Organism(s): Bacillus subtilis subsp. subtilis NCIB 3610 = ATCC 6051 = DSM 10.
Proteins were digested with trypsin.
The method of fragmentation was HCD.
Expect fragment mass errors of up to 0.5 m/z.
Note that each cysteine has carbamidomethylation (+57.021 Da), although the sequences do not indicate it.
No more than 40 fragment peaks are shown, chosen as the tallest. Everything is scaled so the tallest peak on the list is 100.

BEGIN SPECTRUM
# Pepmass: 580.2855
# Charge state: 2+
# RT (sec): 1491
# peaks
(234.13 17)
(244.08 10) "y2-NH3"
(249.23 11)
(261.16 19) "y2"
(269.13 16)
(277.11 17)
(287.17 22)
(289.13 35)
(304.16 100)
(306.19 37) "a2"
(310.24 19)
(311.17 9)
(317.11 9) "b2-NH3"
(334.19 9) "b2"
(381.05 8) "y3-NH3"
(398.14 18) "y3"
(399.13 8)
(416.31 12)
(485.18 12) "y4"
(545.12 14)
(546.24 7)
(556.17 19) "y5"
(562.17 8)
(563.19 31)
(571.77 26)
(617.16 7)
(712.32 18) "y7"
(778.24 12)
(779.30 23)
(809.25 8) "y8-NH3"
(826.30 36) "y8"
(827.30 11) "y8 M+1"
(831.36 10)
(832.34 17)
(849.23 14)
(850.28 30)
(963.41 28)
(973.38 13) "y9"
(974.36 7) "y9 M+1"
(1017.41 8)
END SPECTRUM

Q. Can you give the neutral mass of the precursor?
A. Computed: 1158.556 Da. Method: (m/z − 1.00728) × 2.

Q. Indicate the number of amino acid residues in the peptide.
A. 10 amino acid residues.

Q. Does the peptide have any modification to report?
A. No, nothing to report.

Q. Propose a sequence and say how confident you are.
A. WFNGVASHNK
Estimated confidence: 0.99

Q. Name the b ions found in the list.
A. b2.

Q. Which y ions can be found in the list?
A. y2, y3, y4, y5, y7, y8 and y9.

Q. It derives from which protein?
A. Phospholipase YtpA (ytpA, O34705), residues 217 to 226.